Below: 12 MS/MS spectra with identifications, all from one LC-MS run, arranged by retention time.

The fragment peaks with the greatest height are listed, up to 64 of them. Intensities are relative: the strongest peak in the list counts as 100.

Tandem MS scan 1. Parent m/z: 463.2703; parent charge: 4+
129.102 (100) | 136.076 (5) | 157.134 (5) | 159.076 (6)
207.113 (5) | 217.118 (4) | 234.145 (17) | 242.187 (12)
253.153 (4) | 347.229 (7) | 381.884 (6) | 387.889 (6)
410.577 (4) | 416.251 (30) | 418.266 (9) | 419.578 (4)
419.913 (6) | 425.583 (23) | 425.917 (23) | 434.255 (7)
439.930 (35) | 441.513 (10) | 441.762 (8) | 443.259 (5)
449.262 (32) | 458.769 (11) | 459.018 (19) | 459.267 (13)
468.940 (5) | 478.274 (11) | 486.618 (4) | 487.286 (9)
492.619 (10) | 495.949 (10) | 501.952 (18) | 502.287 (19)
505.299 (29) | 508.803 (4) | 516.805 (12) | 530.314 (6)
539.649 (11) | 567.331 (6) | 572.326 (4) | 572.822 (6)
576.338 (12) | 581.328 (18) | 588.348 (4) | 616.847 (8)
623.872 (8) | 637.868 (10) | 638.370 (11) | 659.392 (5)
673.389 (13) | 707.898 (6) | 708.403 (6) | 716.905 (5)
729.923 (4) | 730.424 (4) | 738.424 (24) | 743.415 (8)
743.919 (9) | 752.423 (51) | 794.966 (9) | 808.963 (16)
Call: AYQRRTKKELASALKS 0.99
Ion assignments:
| m/z | ion |
|---|---|
| 752.423 | b13²⁺ |
| 449.262 | b11³⁺ |
| 505.299 | y5 |
| 425.917 | b10³⁺+i |
| 425.583 | b10³⁺ |
| 502.287 | b13³⁺+i |
| 459.018 | precursor-NH3⁴⁺ |
| 501.952 | b13³⁺ |
| 581.328 | b9²⁺ |
| 234.145 | y2 |
| 808.963 | b14²⁺ |
| 459.267 | precursor-NH3⁴⁺+i |
| 673.389 | b11²⁺ |
| 516.805 | b8²⁺ |
| 576.338 | y6 |
| 242.187 | int. LK |
| 478.274 | b12³⁺ |
| 539.649 | b14³⁺ |
| 458.769 | precursor-H2O⁴⁺ |
| 638.370 | b10²⁺+i |
| 637.868 | b10²⁺ |
| 418.266 | y4 |
| 487.286 | y5-H2O |
| 743.919 | b13-H2O²⁺+i |
| 743.415 | b13-H2O²⁺ |
| 347.229 | y3 |
| 159.076 | int. AS |
| 387.889 | b9³⁺ |
| 708.403 | b12-H2O²⁺+i |
| 707.898 | b12-H2O²⁺ |
| 572.822 | b9-H2O²⁺+i |
| 716.905 | b12²⁺ |
| 207.113 | a2 |
| 136.076 | Y immonium |
| 572.326 | b9-H2O²⁺ |
| 588.348 | y11²⁺ |
| 253.153 | y5²⁺ |
| 217.118 | y2-NH3 |

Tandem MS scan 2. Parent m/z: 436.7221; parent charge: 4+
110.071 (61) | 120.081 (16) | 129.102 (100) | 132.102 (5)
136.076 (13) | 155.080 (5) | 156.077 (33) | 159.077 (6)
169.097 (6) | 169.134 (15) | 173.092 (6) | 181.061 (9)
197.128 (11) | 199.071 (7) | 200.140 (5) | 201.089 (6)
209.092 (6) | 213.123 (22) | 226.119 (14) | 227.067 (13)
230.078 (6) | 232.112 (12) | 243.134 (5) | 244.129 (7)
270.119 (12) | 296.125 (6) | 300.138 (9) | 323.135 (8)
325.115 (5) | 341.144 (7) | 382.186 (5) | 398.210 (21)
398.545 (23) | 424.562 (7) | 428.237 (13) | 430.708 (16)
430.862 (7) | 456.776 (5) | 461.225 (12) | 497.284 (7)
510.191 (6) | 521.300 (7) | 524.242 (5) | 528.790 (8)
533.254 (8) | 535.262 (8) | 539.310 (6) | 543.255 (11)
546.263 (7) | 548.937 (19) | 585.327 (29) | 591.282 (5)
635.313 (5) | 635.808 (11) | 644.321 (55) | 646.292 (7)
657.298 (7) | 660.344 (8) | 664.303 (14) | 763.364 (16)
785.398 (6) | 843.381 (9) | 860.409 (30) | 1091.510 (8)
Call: VNDKPVCKPCYVKNH 0.99
Ion assignments:
| m/z | ion |
|---|---|
| 110.071 | H immonium |
| 644.321 | y11²⁺ |
| 156.077 | y1 |
| 860.409 | y7 |
| 398.210 | y3 |
| 548.937 | y14³⁺ |
| 763.364 | y6 |
| 430.708 | y7²⁺ |
| 136.076 | Y immonium |
| 270.119 | y2 |
| 635.808 | y11-NH3²⁺ |
| 300.138 | int. PVC |
| 843.381 | y7-NH3 |
| 660.344 | y5 |
| 1091.510 | y9 |
| 497.284 | y4 |
| 546.263 | y9²⁺ |
| 382.186 | y6²⁺ |

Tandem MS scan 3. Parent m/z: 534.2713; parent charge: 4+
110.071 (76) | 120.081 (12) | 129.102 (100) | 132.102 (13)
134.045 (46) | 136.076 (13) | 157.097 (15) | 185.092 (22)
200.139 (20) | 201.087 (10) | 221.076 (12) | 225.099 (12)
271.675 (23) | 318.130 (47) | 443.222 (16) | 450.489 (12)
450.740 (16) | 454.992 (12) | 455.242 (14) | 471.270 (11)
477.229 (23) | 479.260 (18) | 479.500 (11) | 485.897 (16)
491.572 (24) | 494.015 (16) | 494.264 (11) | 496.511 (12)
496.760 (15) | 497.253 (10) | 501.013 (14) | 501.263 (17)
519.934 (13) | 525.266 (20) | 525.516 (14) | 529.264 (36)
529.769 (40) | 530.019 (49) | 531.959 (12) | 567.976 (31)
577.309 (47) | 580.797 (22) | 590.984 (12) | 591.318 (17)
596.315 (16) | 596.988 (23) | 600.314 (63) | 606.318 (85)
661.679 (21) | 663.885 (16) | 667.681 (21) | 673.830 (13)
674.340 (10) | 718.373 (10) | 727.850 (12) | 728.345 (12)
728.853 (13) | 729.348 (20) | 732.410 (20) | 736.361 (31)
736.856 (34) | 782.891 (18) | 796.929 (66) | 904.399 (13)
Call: RDKAVESLRAISHEHSPSD 0.90
Ion assignments:
| m/z | ion |
|---|---|
| 606.318 | b16³⁺ |
| 110.071 | H immonium |
| 796.929 | b14²⁺ |
| 530.019 | precursor-NH3⁴⁺ |
| 577.309 | b15³⁺ |
| 318.130 | y3 |
| 134.045 | y1 |
| 529.769 | precursor-H2O⁴⁺ |
| 667.681 | b18³⁺ |
| 732.410 | b13²⁺ |
| 663.885 | b12²⁺ |
| 221.076 | y2 |
| 471.270 | b4 |

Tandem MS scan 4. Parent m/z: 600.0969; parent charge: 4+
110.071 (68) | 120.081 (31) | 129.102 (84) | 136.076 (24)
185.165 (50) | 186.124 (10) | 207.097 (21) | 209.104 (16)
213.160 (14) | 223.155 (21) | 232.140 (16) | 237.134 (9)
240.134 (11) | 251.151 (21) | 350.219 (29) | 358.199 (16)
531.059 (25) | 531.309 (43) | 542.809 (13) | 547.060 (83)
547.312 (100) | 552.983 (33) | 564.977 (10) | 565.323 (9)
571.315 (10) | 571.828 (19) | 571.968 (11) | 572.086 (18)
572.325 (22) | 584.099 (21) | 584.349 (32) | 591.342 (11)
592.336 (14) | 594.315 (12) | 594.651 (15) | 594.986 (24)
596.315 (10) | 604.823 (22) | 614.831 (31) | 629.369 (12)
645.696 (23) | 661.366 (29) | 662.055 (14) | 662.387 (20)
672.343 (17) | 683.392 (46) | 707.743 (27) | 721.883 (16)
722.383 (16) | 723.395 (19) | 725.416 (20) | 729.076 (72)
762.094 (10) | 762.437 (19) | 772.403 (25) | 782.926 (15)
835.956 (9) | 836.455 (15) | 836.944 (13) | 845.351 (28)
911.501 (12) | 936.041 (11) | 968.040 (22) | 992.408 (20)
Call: IVHIIEKDKITTRTLKARM[Oxidation]D 0.99
Ion assignments:
| m/z | ion |
|---|---|
| 547.312 | y18⁴⁺+i |
| 547.060 | y18⁴⁺ |
| 729.076 | y18³⁺ |
| 110.071 | H immonium |
| 185.165 | a2 |
| 683.392 | y17³⁺ |
| 584.349 | precursor-CH4SO⁴⁺+i |
| 661.366 | y11²⁺ |
| 350.219 | b3 |
| 645.696 | y16³⁺ |
| 968.040 | y16²⁺ |
| 604.823 | y10²⁺ |
| 584.099 | precursor-CH4SO⁴⁺ |
| 725.416 | y12²⁺ |
| 571.828 | y19⁴⁺ |
| 782.926 | y13²⁺ |
| 213.160 | b2 |
| 629.369 | y11-CH4SO²⁺ |
| 911.501 | y15²⁺ |
| 936.041 | y16-CH4SO²⁺ |
| 762.094 | y19³⁺ |
| 596.315 | y10-NH3²⁺ |

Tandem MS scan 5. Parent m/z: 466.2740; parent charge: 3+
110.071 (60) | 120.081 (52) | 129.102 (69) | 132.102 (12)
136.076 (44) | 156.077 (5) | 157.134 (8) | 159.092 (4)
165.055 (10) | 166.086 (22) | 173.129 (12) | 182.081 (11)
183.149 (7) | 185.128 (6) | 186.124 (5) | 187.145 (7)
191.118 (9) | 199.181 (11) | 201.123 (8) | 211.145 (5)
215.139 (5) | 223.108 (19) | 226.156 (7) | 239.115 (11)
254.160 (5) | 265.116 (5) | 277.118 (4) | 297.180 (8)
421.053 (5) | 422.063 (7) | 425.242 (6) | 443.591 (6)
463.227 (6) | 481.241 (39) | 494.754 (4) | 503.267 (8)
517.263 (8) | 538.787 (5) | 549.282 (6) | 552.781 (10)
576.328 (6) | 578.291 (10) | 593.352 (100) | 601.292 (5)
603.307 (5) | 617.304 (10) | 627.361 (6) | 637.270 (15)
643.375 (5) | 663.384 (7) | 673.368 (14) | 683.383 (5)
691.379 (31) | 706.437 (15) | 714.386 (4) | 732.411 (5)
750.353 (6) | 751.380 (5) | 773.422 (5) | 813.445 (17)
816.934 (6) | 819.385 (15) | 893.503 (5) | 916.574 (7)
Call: HTLEPLIPRHAL 0.99
Ion assignments:
| m/z | ion |
|---|---|
| 593.352 | y5 |
| 110.071 | H immonium |
| 481.241 | b4 |
| 691.379 | b6 |
| 706.437 | y6 |
| 673.368 | b6-H2O |
| 132.102 | y1 |
| 239.115 | b2 |
| 578.291 | b5 |
| 297.180 | y5²⁺ |
| 663.384 | a6 |
| 916.574 | y8 |
| 463.227 | b4-H2O |
| 576.328 | y5-NH3 |
| 185.128 | y2-H2O |

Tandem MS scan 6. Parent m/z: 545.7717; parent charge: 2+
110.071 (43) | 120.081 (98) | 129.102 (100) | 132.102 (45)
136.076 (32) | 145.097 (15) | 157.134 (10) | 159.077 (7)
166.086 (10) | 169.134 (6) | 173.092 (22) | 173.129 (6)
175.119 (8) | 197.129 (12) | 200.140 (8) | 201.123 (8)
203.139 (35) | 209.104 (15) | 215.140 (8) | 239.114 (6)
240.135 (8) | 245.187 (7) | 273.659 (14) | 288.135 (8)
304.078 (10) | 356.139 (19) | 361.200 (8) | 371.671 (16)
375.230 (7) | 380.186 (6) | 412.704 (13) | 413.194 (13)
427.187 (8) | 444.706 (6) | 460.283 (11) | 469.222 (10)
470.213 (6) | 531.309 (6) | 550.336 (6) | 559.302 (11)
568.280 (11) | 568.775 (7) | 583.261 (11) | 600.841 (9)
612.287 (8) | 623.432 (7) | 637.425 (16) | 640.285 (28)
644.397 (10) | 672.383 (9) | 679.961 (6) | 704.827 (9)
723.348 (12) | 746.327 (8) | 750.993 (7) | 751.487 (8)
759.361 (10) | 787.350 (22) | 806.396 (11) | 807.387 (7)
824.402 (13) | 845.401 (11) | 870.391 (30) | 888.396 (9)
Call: AHM[Oxidation]INGFTAL 0.99
Ion assignments:
| m/z | ion |
|---|---|
| 120.081 | F immonium |
| 132.102 | y1 |
| 110.071 | H immonium |
| 203.139 | y2 |
| 870.391 | b8-H2O |
| 640.285 | b6 |
| 787.350 | b7 |
| 356.139 | b3 |
| 209.104 | b2 |
| 824.402 | b8-CH4SO |
| 583.261 | b5 |
| 759.361 | a7 |
| 469.222 | b4 |
| 888.396 | b8 |
| 444.706 | b8²⁺ |

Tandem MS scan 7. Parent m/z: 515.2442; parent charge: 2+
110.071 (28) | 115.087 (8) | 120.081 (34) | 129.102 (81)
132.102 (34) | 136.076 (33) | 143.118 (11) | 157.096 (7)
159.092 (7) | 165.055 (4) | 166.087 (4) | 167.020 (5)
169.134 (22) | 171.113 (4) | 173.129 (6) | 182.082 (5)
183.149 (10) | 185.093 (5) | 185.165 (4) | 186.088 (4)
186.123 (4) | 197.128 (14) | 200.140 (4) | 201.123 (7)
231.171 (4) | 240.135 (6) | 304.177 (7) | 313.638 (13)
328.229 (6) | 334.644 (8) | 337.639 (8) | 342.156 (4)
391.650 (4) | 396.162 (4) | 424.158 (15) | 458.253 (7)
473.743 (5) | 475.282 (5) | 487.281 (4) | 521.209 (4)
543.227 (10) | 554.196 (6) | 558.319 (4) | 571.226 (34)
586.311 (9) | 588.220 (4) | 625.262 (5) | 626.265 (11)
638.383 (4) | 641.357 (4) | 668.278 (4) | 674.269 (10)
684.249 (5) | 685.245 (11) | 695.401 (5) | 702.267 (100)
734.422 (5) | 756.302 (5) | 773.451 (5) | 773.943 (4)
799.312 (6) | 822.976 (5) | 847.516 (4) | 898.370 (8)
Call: NDGHFMPVL 0.99
Ion assignments:
| m/z | ion |
|---|---|
| 702.267 | b6 |
| 571.226 | b5 |
| 132.102 | y1 |
| 120.081 | F immonium |
| 110.071 | H immonium |
| 169.134 | int. PV-CO |
| 424.158 | b4 |
| 197.128 | int. PV |
| 685.245 | b6-NH3 |
| 674.269 | a6 |
| 543.227 | a5 |
| 554.196 | b5-NH3 |
| 799.312 | b7 |
| 328.229 | y3 |
| 684.249 | b6-H2O |
| 396.162 | a4 |
| 342.156 | int. GHF |
| 391.650 | b7-NH3²⁺ |
| 231.171 | y2 |

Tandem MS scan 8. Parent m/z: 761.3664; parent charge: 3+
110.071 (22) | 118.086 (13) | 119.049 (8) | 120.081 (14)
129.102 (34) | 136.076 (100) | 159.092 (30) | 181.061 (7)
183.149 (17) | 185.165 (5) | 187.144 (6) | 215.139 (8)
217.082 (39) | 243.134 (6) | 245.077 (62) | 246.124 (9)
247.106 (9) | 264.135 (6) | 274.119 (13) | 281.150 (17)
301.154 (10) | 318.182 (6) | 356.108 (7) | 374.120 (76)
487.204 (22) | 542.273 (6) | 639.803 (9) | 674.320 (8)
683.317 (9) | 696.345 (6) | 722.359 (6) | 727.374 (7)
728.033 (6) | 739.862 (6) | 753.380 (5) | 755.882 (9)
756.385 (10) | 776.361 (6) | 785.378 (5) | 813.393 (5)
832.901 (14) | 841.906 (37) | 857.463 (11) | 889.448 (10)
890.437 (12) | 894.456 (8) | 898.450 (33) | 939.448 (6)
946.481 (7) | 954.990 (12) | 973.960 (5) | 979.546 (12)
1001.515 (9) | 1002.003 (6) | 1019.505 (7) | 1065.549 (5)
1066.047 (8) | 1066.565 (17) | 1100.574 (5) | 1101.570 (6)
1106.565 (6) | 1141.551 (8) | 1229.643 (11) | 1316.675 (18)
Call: DEELLGDGHSYSPRAIHSWL 0.99
Ion assignments:
| m/z | ion |
|---|---|
| 136.076 | Y immonium |
| 374.120 | b3 |
| 245.077 | b2 |
| 217.082 | a2 |
| 841.906 | y15²⁺ |
| 898.450 | y16²⁺ |
| 159.092 | W immonium |
| 110.071 | H immonium |
| 487.204 | b4 |
| 1316.675 | y11 |
| 832.901 | y15-H2O²⁺ |
| 274.119 | int. SW |
| 954.990 | y17²⁺ |
| 979.546 | y8 |
| 1229.643 | y10 |
| 889.448 | y16-H2O²⁺ |
| 756.385 | y13²⁺+i |
| 755.882 | y13²⁺ |
| 246.124 | int. SW-CO |
| 1141.551 | precursor²⁺ |
| 215.139 | int. EL-CO |
| 727.374 | y12²⁺ |
| 356.108 | b3-H2O |
| 1019.505 | y18²⁺ |
| 946.481 | y17-NH3²⁺ |
| 542.273 | y4 |
| 939.448 | b17²⁺ |
| 318.182 | y2 |
| 243.134 | int. EL |
| 973.960 | b18-H2O²⁺ |
| 813.393 | y14²⁺ |

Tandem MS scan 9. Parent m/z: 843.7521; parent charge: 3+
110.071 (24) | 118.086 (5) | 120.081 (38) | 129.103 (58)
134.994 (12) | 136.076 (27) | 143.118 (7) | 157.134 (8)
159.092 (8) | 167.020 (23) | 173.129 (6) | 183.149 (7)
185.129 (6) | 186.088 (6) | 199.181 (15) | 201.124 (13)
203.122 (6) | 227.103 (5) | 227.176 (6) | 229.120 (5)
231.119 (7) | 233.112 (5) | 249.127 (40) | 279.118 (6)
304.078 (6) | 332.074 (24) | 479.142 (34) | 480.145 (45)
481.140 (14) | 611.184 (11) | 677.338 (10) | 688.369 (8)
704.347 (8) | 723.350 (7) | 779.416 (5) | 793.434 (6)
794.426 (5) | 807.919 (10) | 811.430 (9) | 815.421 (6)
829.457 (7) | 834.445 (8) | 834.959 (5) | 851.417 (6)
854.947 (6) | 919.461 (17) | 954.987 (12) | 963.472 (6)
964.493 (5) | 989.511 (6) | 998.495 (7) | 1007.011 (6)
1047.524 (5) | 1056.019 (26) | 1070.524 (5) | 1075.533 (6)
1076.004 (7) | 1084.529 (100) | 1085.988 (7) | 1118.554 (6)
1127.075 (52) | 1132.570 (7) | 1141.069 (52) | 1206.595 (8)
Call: IENHEGVRRFDEILEASDGIMV 0.90
Ion assignments:
| m/z | ion |
|---|---|
| 1084.529 | b19²⁺ |
| 1141.069 | b20²⁺ |
| 249.127 | y2 |
| 120.081 | F immonium |
| 1056.019 | b18²⁺ |
| 110.071 | H immonium |
| 919.461 | b15²⁺ |
| 199.181 | int. IL-CO |
| 954.987 | b16²⁺ |
| 677.338 | b11²⁺ |
| 1206.595 | b21²⁺ |
| 1076.004 | b19-NH3²⁺ |
| 1132.570 | b20-NH3²⁺ |
| 998.495 | b17²⁺ |
| 231.119 | y2-H2O |
| 1075.533 | b19-H2O²⁺ |
| 227.176 | int. IL |
| 854.947 | b14²⁺ |
| 989.511 | b17-H2O²⁺ |
| 118.086 | y1 |

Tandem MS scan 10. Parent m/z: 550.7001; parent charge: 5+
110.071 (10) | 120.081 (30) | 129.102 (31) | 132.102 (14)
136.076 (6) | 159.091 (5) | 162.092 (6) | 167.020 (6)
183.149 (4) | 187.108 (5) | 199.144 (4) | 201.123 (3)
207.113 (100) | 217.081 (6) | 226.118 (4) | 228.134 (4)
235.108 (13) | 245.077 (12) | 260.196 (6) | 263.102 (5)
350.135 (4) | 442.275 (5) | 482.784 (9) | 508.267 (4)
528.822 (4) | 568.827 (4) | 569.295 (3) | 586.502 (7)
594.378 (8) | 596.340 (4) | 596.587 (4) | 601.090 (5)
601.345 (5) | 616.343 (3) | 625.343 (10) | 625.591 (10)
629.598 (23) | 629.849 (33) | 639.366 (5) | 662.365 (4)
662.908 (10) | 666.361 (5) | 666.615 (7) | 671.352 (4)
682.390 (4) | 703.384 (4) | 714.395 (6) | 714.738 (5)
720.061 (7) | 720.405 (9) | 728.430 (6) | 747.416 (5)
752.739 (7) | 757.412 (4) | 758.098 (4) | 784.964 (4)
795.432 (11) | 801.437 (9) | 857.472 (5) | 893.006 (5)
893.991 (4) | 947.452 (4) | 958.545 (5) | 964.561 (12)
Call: SFDEINKAFELMHSGKSIRTVVKI 0.90
Ion assignments:
| m/z | ion |
|---|---|
| 207.113 | a2 |
| 120.081 | F immonium |
| 132.102 | y1 |
| 235.108 | b2 |
| 662.908 | y12²⁺ |
| 110.071 | H immonium |
| 594.378 | y11²⁺ |
| 260.196 | y2 |
| 728.430 | y13²⁺ |
| 442.275 | y12³⁺ |
| 958.545 | y17²⁺ |
| 639.366 | y17³⁺ |
| 350.135 | b3 |
| 784.964 | y14²⁺ |

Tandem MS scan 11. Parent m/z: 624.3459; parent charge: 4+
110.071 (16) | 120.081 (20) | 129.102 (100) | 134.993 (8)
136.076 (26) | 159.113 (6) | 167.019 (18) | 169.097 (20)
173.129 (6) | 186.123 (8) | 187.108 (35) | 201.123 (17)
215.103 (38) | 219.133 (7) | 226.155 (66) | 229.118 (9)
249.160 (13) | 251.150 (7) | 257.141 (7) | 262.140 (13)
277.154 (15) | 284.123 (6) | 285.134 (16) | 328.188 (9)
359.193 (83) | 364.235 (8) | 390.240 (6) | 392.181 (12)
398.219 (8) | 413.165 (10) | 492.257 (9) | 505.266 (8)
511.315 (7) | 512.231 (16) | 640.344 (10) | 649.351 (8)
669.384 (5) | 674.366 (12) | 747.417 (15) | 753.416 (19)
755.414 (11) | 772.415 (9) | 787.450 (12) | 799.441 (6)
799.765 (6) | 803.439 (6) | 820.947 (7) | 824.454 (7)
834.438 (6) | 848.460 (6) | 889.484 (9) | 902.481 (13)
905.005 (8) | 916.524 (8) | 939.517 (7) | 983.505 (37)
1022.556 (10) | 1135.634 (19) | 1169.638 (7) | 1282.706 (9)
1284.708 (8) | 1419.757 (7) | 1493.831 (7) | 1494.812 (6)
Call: VDLYLIHFPVSVKPGEEVIPKD 0.90
Ion assignments:
| m/z | ion |
|---|---|
| 359.193 | y3 |
| 215.103 | b2 |
| 983.505 | y9 |
| 187.108 | a2 |
| 136.076 | Y immonium |
| 120.081 | F immonium |
| 110.071 | H immonium |
| 747.417 | y14²⁺ |
| 262.140 | y2 |
| 392.181 | int. DLY |
| 413.165 | int. PGEE |
| 640.344 | y12-H2O²⁺ |
| 492.257 | y9²⁺ |
| 328.188 | b3 |
| 889.484 | y16²⁺ |
| 505.266 | int. DLYL |
| 398.219 | int. IHF |
| 649.351 | y12²⁺ |
| 1284.708 | b11 |
| 364.235 | int. LIH |
| 820.947 | y15²⁺ |
| 1493.831 | y14 |
| 824.454 | b15-H2O²⁺ |
| 390.240 | int. LYL |
| 284.123 | int. PGE |

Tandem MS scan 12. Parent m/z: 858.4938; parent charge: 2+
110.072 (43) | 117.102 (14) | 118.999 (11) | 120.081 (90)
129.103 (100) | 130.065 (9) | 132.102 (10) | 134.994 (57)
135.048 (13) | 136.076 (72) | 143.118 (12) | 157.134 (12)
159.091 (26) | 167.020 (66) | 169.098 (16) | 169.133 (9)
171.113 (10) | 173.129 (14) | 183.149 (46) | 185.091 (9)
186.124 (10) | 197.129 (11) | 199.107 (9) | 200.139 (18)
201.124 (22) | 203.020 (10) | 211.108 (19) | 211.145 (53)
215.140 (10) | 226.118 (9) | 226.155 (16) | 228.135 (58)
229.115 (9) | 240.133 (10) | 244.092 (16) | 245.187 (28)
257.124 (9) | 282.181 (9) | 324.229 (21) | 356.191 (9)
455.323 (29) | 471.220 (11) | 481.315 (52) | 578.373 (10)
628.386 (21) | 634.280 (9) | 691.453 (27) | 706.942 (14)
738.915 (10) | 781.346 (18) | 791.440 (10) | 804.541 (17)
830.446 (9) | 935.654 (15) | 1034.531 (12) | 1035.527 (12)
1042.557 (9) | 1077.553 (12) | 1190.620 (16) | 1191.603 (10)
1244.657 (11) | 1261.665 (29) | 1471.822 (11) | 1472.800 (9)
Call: VQQDYFPKALAPLLL 0.99
Ion assignments:
| m/z | ion |
|---|---|
| 120.081 | F immonium |
| 136.076 | Y immonium |
| 228.135 | b2 |
| 481.315 | int. PKALA |
| 1261.665 | b11 |
| 455.323 | y4 |
| 245.187 | y2 |
| 324.229 | int. PLL |
| 211.108 | b2-NH3 |
| 781.346 | b6 |
| 200.139 | a2 |
| 1190.620 | b10 |
| 1077.553 | b9 |
| 1471.822 | b13 |
| 471.220 | b4 |
| 132.102 | y1 |
| 282.181 | int. LAP |
| 634.280 | b5 |
| 356.191 | b3 |

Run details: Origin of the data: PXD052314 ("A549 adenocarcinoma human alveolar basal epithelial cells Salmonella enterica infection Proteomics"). The study covers Escherichia coli and Homo sapiens. The peptides under study were measured in the absence of a protease digestion step. How were the spectra acquired? On Orbitrap Exploris 480, using HCD.